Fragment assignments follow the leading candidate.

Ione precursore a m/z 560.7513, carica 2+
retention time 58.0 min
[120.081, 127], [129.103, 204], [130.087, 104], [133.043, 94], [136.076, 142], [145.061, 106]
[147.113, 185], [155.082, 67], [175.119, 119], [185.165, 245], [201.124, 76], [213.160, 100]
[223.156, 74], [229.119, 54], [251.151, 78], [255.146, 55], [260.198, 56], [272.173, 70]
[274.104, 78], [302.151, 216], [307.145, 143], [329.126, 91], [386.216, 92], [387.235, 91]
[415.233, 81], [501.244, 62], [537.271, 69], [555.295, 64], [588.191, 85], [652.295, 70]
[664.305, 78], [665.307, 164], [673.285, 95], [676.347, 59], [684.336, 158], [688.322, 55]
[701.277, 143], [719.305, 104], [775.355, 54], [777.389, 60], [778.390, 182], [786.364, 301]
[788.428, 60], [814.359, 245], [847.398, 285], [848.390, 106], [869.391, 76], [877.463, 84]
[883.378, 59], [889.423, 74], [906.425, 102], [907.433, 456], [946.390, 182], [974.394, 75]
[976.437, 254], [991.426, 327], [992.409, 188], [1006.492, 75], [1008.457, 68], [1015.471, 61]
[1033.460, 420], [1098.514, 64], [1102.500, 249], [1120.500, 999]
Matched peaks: y1-H2O (129.10), y1-NH3 (130.09), imm. C(cam) (133.04), imm. Y (136.08), b2 (145.06), y1 (147.11), b3 (274.10), y2 (307.15), b5 (588.19), a6 (673.29), y5 (684.34), b6 (701.28), a7 (786.36), b7 (814.36), y6 (847.40), a8 (946.39), b8 (974.39), y7 (976.44), y8 (1033.46), precursor (1120.50)
Possible identities:
1. SGEYELLC[Carbamidomethyl]K with a sodium ion in place of a proton (+21.982 Da) (unlocalised), strong, 90%

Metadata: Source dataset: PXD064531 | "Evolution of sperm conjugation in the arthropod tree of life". Sample details: organism: Cuerna striata; material: spermatostyles (pooled from several males); extract: SDS-PAGE gel slice, in-gel tryptic digest; fraction: gel slice 2. The peptides result from digestion with trypsin. What were the spectra measured on? Orbitrap Fusion Lumos.